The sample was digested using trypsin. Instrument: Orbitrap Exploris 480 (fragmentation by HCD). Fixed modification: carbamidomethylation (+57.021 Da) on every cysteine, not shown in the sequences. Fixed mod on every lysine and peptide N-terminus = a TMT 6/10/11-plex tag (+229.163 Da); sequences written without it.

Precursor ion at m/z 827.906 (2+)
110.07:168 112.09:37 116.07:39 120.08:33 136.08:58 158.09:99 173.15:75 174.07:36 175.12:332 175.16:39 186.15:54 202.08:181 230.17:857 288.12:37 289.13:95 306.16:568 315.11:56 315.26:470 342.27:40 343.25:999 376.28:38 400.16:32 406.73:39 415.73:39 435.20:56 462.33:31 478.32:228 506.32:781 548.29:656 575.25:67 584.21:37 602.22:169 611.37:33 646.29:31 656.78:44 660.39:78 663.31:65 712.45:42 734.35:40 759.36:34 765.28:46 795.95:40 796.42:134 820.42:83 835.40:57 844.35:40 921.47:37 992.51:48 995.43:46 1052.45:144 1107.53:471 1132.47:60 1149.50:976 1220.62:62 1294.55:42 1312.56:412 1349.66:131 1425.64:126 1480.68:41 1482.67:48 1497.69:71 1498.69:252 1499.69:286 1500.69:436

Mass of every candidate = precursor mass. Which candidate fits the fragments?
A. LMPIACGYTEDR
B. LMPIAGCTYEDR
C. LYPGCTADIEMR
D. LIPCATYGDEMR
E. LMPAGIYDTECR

C, peptide LYPGCTADIEMR. How many b and y ions match? 5 for A, 5 for B, 22 for C, 9 for D and 5 for E.

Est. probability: 0.90
Peak assignments: 112.09 [imm R-NH3], 136.08 [imm Y], 158.09 [y1-NH3], 175.12 [y1], 230.17 [whole tag], 288.12 [int(TAD)], 289.13 [y2-NH3], 306.16 [y2], 315.11 [int(PGC)], 315.26 [a1], 343.25 [b1], 435.20 [y3], 478.32 [a2], 506.32 [b2], 548.29 [y4], 575.25 [y10++], 602.22 [int(PGCTAD)], 646.29 [y5-NH3], 656.78 [y11++], 660.39 [b4], 663.31 [y5], 734.35 [y6], 820.42 [b5], 835.40 [y7], 921.47 [b6], 992.51 [b7], 995.43 [y8], 1052.45 [y9], 1107.53 [b8], 1132.47 [y10-NH3], 1149.50 [y10], 1220.62 [b9], 1294.55 [y11-H2O], 1312.56 [y11], 1349.66 [b10]